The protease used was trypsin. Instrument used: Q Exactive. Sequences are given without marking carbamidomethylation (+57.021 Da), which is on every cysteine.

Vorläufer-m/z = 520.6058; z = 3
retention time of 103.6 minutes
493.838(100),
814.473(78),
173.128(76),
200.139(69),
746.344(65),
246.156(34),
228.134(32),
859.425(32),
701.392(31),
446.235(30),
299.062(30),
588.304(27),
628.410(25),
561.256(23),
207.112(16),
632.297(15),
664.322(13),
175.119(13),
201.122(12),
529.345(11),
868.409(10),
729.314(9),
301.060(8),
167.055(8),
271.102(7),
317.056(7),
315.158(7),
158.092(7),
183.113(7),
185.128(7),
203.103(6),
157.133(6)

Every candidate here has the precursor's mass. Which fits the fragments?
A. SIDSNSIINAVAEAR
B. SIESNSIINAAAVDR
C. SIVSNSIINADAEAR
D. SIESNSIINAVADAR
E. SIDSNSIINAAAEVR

Choice C (SIVSNSIINADAEAR). Matched fragment ions of the b and y series: 4 for A, 2 for B, 11 for C, 3 for D and 2 for E.

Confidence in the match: secure, 99%
Peak assignments:
mz,ion
158.092,y1-NH3
173.128,a2
175.119,y1
183.113,b2-H2O
200.139,int(IN-CO)
201.122,b2
228.134,int(IN)
246.156,y2
446.235,y4
561.256,y5
588.304,b6
632.297,y6
701.392,b7
729.314,y7-NH3
746.344,y7
814.473,b8
859.425,y8